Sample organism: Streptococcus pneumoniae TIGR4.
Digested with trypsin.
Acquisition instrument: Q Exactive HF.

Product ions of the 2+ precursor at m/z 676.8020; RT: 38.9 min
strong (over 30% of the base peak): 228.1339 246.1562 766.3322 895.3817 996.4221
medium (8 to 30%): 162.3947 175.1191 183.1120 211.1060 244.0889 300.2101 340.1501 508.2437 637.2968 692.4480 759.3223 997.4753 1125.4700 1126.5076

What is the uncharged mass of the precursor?
The neutral mass is 1351.589 Da, from (m/z − 1.00728) × 2.

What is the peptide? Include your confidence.
LNETEEEFDAR
Estimated confidence: near certain
Competing matches: nothing close

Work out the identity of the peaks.
175.12: y1 +R, 246.16: y2 +A, 508.24: y4 +FD, 637.30: y5 +E, 766.33: y6 +E, 895.38: y7 +E, 996.42: y8 +T, 1125.47: y9 +E, 228.13: b2 +LN, 211.11: b2-NH3, 340.15: b3-NH3

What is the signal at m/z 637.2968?
That peak, m/z 637.2968, is y5: the last 5 residues (EFDAR), charge 1+.

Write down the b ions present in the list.
b2.

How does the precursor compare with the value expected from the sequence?
Expected m/z 676.8019; deviation +0.2 ppm.